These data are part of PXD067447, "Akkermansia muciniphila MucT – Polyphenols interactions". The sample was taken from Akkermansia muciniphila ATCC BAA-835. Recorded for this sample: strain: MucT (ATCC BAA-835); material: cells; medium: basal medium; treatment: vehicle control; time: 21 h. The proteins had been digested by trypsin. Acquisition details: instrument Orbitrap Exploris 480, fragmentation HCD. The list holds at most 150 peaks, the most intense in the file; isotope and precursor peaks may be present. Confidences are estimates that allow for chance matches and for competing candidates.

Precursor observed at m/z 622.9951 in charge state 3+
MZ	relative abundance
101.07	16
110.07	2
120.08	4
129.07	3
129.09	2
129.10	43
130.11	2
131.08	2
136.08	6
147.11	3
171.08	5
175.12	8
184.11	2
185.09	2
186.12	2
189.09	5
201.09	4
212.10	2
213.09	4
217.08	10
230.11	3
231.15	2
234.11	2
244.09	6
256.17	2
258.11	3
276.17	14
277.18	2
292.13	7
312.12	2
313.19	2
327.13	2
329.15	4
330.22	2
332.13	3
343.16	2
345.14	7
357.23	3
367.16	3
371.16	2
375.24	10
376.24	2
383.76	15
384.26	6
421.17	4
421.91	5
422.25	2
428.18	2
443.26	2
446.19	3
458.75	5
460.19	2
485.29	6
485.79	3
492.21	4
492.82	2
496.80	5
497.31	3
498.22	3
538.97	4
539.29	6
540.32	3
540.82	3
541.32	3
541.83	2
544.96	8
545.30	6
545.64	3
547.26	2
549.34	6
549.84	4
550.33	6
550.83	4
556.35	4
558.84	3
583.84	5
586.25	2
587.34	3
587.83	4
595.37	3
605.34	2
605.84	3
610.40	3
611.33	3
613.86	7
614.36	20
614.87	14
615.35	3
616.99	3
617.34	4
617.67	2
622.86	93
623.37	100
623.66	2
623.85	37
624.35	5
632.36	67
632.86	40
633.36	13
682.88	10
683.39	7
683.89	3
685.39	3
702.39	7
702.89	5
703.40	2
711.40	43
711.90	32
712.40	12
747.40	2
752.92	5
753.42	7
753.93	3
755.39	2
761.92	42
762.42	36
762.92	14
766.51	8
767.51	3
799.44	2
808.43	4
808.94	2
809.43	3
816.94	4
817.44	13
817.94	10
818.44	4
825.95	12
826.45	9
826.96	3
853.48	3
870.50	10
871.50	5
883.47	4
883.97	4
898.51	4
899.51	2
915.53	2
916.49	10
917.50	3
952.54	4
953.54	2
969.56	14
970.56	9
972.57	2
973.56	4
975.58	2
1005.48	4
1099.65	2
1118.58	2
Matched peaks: 175.12 y1, 766.51 y6, 383.76 y6 2+, 496.80 y8 2+, 540.32 y9 2+, 583.84 y10 2+, 632.36 y11 2+, 682.88 y12 2+, 711.40 y13 2+, 761.92 y14 2+, 825.95 y15 2+, 883.47 y16 2+, 217.08 b2, 345.14 b3, 446.19 b4, 375.24 y6-NH3 2+, 975.58 y8-NH3, 702.39 y13-H2O 2+, 752.92 y14-H2O 2+, 753.42 y14-NH3 2+, 816.94 y15-H2O 2+, 817.44 y15-NH3 2+, 327.13 b3-H2O, 428.18 b4-H2O, 586.25 b6-H2O, 189.09 a2, 616.99 precursor-H2O 3+, 185.09 PS internal, 212.10 QT-H2O internal, 230.11 QT internal, 343.16 GTPS internal, 101.07 Q immonium, 384.26 y6 2+ isotope, 497.31 y8 2+ isotope, 540.82 y9 2+ isotope, 541.32 y9 2+ 2nd isotope, 632.86 y11 2+ isotope, 633.36 y11 2+ 2nd isotope, 683.39 y12 2+ isotope, 683.89 y12 2+ 2nd isotope, 702.89 y13-H2O 2+ isotope, 703.40 y13-H2O 2+ 2nd isotope, 711.90 y13 2+ isotope, 712.40 y13 2+ 2nd isotope, 762.42 y14 2+ isotope, 762.92 y14 2+ 2nd isotope, 767.51 y6 isotope, 817.94 y15-NH3 2+ isotope, 818.44 y15-NH3 2+ 2nd isotope, 826.45 y15 2+ isotope, 883.97 y16 2+ isotope
First choice: TDQTGTPSSPEPPKLRR
Confidence: 0.99
Theoretical neutral mass: 1865.9595 Da; Intensity explained: 45%; Cleavages seen: 11 of 16; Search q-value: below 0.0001; Protein match: Uncharacterized protein (Amuc_0126, B2ULS6); Location: 2-18; Organism: Akkermansia muciniphila; Precursor neutral mass: 1865.963 Da